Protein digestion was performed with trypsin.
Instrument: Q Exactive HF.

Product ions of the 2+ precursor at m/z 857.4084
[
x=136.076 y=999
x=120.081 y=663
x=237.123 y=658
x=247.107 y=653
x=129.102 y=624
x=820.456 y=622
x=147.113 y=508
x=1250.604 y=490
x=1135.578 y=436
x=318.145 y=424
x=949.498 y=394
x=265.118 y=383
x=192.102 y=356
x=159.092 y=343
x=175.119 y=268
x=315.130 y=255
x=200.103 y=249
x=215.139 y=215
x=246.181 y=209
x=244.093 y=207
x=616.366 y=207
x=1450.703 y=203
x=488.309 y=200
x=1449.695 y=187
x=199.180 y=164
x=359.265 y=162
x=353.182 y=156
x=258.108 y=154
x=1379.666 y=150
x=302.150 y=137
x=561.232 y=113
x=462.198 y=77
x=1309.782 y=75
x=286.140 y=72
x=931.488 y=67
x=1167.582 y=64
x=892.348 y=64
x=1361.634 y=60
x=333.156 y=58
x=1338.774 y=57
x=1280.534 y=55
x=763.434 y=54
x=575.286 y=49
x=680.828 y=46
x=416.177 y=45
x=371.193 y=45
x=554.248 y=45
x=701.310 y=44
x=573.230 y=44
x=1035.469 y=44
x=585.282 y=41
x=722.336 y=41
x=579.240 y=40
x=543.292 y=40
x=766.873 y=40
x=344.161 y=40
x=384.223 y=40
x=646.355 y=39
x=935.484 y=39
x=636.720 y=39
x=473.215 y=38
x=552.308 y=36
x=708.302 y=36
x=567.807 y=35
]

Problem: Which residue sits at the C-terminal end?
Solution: K, lysine.

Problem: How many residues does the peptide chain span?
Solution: It has 14 residues.

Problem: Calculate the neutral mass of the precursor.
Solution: With 1.00728 as the proton mass, (m/z − 1.00728) × 2 = 1712.802 Da.

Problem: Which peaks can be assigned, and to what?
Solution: 147.113 (y1) | 246.181 (y2) | 359.265 (y3) | 488.309 (y4) | 616.366 (y5) | 763.434 (y6) | 820.456 (y7) | 949.498 (y8) | 1135.578 (y9) | 1250.604 (y10) | 1449.695 (y12) | 265.118 (b2) | 579.240 (b5) | 129.102 (y1-H2O) | 931.488 (y8-H2O) | 1361.634 (y11-NH3) | 680.828 (y11-H2O²⁺) | 766.873 (y13-H2O²⁺) | 247.107 (b2-H2O) | 318.145 (b3-H2O) | 561.232 (b5-H2O) | 237.123 (a2) | 200.103 (int AQ) | 244.093 (int QD) | 258.108 (int QE) | 315.130 (int AQD) | 333.156 (int GFQ) | 353.182 (int QEL-H2O) | 371.193 (int QEL) | 416.177 (int TAQD) | 462.198 (int EGFQ) | 120.081 (immonium F) | 136.076 (immonium Y) | 159.092 (immonium W) | 1450.703 (y12+i)

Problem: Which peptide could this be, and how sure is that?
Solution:
* YTAQDWEGFQELVK: 99%

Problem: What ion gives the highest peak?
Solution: You are looking at immonium Y at m/z 136.076, which corresponds to the immonium ion of tyrosine.

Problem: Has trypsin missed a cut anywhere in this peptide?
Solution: No, none.